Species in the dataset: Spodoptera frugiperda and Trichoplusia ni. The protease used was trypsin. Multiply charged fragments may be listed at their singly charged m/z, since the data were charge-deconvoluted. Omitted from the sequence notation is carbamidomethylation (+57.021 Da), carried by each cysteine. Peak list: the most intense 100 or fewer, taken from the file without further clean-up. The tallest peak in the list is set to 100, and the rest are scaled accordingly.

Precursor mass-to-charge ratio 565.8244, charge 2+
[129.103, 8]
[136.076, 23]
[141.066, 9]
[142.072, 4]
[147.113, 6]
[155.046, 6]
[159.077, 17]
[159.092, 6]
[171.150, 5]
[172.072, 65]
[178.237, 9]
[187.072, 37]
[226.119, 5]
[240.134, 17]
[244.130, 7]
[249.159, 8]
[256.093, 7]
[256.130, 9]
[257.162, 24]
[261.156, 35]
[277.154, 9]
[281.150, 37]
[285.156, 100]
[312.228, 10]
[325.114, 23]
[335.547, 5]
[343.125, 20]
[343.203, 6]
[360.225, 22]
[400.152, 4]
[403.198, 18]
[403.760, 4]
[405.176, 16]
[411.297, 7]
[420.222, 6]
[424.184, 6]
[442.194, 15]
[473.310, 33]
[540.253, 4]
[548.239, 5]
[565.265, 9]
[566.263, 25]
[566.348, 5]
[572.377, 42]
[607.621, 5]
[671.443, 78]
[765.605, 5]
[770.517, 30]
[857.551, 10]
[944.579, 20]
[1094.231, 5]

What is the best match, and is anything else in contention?
ADSSVVVIVNK [firm, 99%]

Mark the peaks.
129.103: y1-H2O, 147.113: y1, 159.077: a2, 187.072: b2, 244.130: y2-NH3, 256.093: b3-H2O, 261.156: y2, 312.228: int VVI, 343.125: b4-H2O, 343.203: y3-NH3, 360.225: y3, 411.297: int VVVI, 442.194: b5-H2O, 473.310: y4, 572.377: y5, 671.443: y6, 770.517: y7, 857.551: y8, 944.579: y9

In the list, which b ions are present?
b2.

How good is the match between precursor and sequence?
The calculated m/z comes out at 565.8244, for an error of 0.0 ppm.

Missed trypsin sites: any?
There are none.